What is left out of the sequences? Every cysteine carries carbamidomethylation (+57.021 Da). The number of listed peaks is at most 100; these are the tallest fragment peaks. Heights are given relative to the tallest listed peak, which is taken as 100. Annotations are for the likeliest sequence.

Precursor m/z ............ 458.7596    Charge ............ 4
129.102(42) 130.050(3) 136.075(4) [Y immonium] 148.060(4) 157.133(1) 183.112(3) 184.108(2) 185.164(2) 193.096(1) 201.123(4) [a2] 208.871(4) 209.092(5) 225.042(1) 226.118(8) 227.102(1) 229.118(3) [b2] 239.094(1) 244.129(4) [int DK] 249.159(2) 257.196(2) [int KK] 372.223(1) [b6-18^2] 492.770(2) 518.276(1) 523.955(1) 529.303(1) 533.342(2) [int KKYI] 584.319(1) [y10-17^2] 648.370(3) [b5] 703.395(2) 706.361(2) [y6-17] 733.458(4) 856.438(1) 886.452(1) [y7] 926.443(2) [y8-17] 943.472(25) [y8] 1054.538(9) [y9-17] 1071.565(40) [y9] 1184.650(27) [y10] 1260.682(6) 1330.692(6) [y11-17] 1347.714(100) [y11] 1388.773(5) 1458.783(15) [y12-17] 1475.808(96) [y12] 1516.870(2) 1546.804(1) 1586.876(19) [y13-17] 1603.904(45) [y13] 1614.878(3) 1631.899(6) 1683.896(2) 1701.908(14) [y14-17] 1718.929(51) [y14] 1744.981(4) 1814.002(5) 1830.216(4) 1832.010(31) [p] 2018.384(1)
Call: LDKKYIKGYYRRAAS
Confidence: very strong
Other contenders: none in contention
Mass error: -0.6 ppm
Explained intensity: 79%
Cleavages seen: 8 of 14
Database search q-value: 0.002
Protein match: Serine/threonine-protein phosphatase 5 (PPP5C, P53041)
Position in protein: 91-105
Measured neutral mass: 1831.009 Da
Cleavage: one end was not made by the enzyme
Residues the ladder does not order: Y9-S15

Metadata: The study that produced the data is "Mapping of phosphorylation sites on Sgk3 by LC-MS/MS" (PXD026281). Sample origin: Homo sapiens. The study maps phosphorylation sites on recombinant human Sgk3 kinase purified from two expression hosts, insect Sf9 cells and human HEK 293T cells, to check stimulation loop, turn motif and hydrophobic motif phosphorylation. Each purified protein was digested with GluC and analysed by LC-MS/MS. Sample conditions: strain: HEK 293T cells (expression host); material: purified recombinant Sgk3 protein; extract: GluC digest. The digestion used Glu-C. The measurements were made on Q Exactive. Fragment m/z values are singly charged equivalents where a charge could be assigned, and as recorded otherwise.